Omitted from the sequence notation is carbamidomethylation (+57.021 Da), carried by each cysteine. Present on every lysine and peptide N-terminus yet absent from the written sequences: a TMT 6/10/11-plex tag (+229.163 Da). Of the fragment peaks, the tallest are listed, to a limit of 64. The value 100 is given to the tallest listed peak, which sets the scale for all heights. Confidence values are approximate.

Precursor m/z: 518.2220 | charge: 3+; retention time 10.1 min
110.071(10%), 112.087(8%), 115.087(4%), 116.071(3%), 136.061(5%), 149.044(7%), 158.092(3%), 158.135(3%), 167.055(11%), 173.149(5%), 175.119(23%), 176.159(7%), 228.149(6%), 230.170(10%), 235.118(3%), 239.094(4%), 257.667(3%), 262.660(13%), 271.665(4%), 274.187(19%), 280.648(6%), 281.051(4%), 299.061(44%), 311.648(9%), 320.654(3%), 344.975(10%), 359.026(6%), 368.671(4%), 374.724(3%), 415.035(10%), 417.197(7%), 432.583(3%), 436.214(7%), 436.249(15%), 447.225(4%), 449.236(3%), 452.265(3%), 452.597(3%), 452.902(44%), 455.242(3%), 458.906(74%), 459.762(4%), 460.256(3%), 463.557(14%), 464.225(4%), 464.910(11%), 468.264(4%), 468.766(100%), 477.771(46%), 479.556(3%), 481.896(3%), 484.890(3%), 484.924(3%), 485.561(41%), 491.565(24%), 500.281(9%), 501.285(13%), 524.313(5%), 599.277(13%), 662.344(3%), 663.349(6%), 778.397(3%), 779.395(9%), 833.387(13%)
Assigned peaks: 175.12 y1, 436.21 y4, 599.28 y5, 368.67 y6(2+), 833.39 y7, 417.20 y7(2+), 158.09 y1-NH3, 228.15 b2-H3PO4(2+), 311.65 b3-H3PO4(2+), 485.56 precursor-H3PO4(3+), 110.07 immonium H, 112.09 immonium R-NH3, 230.17 intact tag
Putative peptide: S(ph)RS(ph)PHYSSSR, 0.99
Modified residues: phosphorylation on S1 and phosphorylation on S3 | Calculated monoisotopic mass: 1551.6435 Da | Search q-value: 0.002 | Organism: Danio rerio | Neutral mass: 1551.644 Da | Residues whose order the peaks leave open: S1-S3

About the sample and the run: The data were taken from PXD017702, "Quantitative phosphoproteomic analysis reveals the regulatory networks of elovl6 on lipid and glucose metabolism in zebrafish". Derived from Danio rerio. The sample: material: liver; extract: IMAC phosphopeptide enrichment; tmt mix: wild type and elovl6 knockout livers. enzyme=trypsin. Run on Q Exactive Plus, fragmented with HCD.